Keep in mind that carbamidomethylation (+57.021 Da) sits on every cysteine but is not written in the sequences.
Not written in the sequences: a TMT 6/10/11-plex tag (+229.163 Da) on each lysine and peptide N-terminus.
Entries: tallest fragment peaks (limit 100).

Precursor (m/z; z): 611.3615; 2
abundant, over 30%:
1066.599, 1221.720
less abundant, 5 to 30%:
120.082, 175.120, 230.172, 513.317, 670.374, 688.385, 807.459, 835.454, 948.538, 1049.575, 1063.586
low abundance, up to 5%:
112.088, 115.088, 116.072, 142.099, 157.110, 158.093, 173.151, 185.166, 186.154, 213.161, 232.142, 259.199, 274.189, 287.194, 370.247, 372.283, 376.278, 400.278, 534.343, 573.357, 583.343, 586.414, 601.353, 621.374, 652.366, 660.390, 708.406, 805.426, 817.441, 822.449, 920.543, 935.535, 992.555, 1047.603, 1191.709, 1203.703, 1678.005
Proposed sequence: GLNSSFIVR (99%)
Modified residues: only the fixed ones; Elemental formula: C52[13C]4H93N14[15N]O15; Calculated monoisotopic mass: 1220.7080 Da; Bonds covered: 8 of 8; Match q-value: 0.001; Protein: Large ribosomal subunit protein bL19 (rplS, Q0KD78); Residues: 58-66; Neutral mass: 1220.708 Da; Stretches of unproven order: none
Matched peaks:
* 112.088 = immonium R-17
* 120.082 = immonium F
* 157.110 = y1-18
* 158.093 = y1-17
* 175.120 = y1
* 230.172 = cleaved tag
* 259.199 = a1
* 274.189 = y2
* 287.194 = b1
* 370.247 = y3-17
* 372.283 = a2
* 400.278 = b2
* 534.343 = y4
* 573.357 = a4
* 583.343 = b4-18
* 601.353 = b4
* 621.374 = y5
* 660.390 = a5
* 670.374 = b5-18
* 688.385 = b5
* 708.406 = y6
* 805.426 = y7-17
* 807.459 = a6
* 817.441 = b6-18
* 822.449 = y7
* 835.454 = b6
* 920.543 = a7
* 935.535 = y8
* 948.538 = b7
* 1047.603 = b8
* 1221.720 = precursor

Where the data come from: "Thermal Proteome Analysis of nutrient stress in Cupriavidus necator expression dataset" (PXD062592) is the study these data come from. The sample is from Cupriavidus necator H16. Cells lysed in urea or heated over a 30–100 °C gradient then lysed; tryptic digestion, TMT-10plex labelling for thermal profiling; nano-LC C18, 300 min gradient; Q Exactive positive mode, top-12 DDA HCD; MaxQuant search. Recorded for this sample: strain: H16; material: cells. The peptides come from proteins digested with trypsin. Instrument | Q Exactive. The peak lists were processed by MaxQuant, which moves fragments of known charge to their 1+ m/z.